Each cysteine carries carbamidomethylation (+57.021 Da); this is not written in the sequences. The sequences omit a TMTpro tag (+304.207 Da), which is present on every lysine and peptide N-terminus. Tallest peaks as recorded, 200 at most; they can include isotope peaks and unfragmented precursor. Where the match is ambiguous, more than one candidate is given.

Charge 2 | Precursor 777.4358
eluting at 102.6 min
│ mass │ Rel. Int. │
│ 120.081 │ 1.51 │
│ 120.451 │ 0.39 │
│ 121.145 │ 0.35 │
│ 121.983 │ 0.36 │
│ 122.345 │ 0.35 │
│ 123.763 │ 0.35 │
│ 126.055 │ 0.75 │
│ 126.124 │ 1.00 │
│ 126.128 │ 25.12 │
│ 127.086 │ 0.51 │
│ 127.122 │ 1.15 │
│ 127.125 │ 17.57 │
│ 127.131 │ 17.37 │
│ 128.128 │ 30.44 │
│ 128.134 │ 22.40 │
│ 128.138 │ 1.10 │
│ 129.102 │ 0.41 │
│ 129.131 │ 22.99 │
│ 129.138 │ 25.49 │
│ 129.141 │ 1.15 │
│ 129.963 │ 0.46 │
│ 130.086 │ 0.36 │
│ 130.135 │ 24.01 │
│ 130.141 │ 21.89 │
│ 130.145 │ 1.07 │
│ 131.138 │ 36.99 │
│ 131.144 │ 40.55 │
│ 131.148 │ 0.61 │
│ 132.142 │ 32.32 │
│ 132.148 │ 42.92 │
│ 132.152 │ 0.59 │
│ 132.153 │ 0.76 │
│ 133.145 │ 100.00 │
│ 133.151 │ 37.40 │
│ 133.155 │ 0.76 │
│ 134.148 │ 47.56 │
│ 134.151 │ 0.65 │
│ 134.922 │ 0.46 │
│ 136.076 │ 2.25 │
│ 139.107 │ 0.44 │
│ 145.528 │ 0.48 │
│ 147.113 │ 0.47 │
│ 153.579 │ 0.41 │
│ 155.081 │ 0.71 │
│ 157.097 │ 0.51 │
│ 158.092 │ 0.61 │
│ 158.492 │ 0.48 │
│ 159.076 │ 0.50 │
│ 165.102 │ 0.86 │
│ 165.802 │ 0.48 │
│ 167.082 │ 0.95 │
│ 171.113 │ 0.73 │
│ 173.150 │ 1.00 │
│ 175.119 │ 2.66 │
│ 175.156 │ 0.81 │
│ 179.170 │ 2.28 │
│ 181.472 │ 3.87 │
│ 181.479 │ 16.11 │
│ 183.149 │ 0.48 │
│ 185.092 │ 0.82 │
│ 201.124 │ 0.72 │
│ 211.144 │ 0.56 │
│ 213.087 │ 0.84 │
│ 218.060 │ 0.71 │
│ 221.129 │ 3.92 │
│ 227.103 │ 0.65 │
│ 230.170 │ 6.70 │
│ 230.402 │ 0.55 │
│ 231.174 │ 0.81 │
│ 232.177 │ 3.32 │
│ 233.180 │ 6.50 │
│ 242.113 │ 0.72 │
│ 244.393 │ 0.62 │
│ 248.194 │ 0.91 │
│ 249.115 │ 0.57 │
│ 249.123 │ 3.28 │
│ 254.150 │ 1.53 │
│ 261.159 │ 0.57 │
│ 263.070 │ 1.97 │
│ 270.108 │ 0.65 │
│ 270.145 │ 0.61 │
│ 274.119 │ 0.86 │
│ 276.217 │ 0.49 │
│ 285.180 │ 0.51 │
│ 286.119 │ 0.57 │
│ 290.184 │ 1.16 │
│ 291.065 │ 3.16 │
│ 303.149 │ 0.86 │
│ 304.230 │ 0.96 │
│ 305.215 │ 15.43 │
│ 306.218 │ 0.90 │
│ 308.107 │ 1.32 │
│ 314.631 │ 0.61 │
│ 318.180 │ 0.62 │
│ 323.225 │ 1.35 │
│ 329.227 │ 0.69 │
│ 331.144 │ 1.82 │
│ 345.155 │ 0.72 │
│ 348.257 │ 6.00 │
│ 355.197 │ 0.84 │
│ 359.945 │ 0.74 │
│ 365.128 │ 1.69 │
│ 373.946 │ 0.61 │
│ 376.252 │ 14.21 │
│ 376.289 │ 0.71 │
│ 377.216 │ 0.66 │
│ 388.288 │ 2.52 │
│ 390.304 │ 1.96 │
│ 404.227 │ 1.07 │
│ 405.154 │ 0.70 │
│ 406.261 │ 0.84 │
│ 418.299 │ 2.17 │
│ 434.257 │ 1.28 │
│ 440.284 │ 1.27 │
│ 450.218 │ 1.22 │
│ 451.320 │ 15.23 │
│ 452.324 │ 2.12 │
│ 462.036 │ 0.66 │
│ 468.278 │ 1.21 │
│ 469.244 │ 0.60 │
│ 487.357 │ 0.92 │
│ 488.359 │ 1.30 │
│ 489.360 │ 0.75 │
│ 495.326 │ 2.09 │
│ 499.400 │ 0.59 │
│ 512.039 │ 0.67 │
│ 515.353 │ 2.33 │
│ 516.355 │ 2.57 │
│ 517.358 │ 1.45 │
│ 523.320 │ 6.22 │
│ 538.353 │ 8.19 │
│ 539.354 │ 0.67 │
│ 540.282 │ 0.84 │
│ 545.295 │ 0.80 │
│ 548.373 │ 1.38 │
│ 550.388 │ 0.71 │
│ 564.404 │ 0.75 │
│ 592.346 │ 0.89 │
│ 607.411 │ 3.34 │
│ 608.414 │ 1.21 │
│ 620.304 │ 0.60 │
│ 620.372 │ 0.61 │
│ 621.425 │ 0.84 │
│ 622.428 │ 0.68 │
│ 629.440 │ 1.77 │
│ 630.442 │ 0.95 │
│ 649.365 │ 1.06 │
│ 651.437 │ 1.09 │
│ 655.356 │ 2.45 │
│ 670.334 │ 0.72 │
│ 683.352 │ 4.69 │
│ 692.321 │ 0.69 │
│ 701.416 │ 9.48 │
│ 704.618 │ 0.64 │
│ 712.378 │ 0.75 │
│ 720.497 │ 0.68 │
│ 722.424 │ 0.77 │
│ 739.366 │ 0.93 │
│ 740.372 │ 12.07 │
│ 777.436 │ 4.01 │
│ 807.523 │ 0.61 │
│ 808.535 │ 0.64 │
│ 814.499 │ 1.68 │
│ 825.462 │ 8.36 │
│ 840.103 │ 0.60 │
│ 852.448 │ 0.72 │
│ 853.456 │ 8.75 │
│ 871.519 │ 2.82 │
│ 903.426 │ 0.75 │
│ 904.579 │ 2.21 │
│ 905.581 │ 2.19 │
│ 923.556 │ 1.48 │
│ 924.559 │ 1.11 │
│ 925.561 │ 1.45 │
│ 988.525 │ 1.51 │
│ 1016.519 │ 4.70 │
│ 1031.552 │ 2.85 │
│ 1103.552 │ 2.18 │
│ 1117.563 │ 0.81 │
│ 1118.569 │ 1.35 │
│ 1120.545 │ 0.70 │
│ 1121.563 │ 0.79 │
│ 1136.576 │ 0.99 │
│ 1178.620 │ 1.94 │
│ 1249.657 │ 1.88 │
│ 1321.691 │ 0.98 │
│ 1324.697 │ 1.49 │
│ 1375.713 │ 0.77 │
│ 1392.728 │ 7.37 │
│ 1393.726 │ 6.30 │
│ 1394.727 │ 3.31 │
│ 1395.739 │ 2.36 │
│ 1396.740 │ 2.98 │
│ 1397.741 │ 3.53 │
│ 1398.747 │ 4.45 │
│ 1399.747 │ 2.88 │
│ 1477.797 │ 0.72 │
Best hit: AFCGIYSK
Match confidence: 99%
Also possible: none
PTMs: only the fixed ones; Formula: C59[13C]14H114N12[15N]4O18S; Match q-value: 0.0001; Order not fixed by the main ion series: none
Assigned peaks: 120.081 imm. F; 126.124 reporter; 126.128 reporter; 127.122 reporter; 127.125 reporter; 127.131 reporter; 128.128 reporter; 128.134 reporter; 128.138 reporter; 129.131 reporter; 129.138 reporter; 129.141 reporter; 130.135 reporter; 130.141 reporter; 130.145 reporter; 131.138 reporter; 131.144 reporter; 131.148 reporter; 132.142 reporter; 132.148 reporter; 132.152 reporter; 132.153 reporter; 133.145 reporter; 133.151 reporter; 133.155 reporter; 134.148 reporter; 134.151 reporter; 136.076 imm. Y; 305.215 intact tag; 306.218 intact tag M+1; 331.144 internal CGI; 348.257 a1; 365.128 internal FCG; 376.252 b1; 451.320 y1; 452.324 y1 M+1; 495.326 a2; 523.320 b2; 538.353 y2; 539.354 y2 M+1; 655.356 a3; 683.352 b3; 701.416 y3; 712.378 a4; 740.372 b4; 777.436 p^2; 814.499 y4; 825.462 a5; 853.456 b5; 871.519 y5; 988.525 a6; 1016.519 b6; 1031.552 y6; 1103.552 b7; 1178.620 y7

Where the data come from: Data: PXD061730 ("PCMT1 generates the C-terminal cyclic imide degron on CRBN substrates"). Species listed for the study: Homo sapiens and Mus musculus. Experimental condition: run type: fraction series; material: hippocampus; tmt channels: wild type and Crbn knockout mice (4 each); fraction: 7. The digest was prepared with trypsin. MS2 spectra: HCD, acquired on Orbitrap Eclipse.